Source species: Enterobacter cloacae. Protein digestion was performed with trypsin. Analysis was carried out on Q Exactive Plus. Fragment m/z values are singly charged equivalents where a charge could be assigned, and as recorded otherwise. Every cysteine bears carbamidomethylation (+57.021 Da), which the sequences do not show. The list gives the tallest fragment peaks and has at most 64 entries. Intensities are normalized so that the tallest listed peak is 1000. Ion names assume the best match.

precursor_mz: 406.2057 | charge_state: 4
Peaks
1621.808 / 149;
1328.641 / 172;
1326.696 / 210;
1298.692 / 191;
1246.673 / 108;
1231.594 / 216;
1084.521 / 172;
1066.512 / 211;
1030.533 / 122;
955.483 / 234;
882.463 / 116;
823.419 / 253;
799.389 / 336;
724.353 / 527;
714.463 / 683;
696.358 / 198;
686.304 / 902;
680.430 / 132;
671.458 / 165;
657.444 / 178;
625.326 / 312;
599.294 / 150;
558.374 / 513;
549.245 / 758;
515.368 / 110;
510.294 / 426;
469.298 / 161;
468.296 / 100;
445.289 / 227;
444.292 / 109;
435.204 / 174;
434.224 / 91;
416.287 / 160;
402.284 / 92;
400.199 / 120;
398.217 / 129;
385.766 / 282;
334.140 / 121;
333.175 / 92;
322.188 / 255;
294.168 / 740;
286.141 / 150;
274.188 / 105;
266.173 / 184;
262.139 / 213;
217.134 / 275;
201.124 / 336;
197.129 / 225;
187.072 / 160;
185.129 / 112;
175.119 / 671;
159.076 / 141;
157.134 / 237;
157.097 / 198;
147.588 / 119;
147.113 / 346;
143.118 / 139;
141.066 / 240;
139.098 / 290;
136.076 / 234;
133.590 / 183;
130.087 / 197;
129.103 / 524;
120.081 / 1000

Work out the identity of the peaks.
175.119 (y1) | 435.204 (y3) | 549.245 (y4) | 686.304 (y5) | 799.389 (y6) | 400.199 (y6(2+)) | 955.483 (y8) | 1084.521 (y9) | 1231.594 (y10) | 1328.641 (y11) | 294.168 (b2) | 147.588 (b2(2+)) | 724.353 (b6) | 823.419 (b7) | 1066.512 (y9-H2O) | 266.173 (a2) | 696.358 (a6) | 1621.808 (p) | 129.103 (int. GV-CO) | 157.097 (int. GV) | 159.076 (int. EG-CO) | 187.072 (int. EG) | 286.141 (int. EGV) | 334.140 (int. FEG) | 120.081 (imm. F)

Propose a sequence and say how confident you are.
RHPFEGVLHNMER
Est. probability: 99%

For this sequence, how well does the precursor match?
We calculate m/z 406.2059, so the error is -0.4 ppm.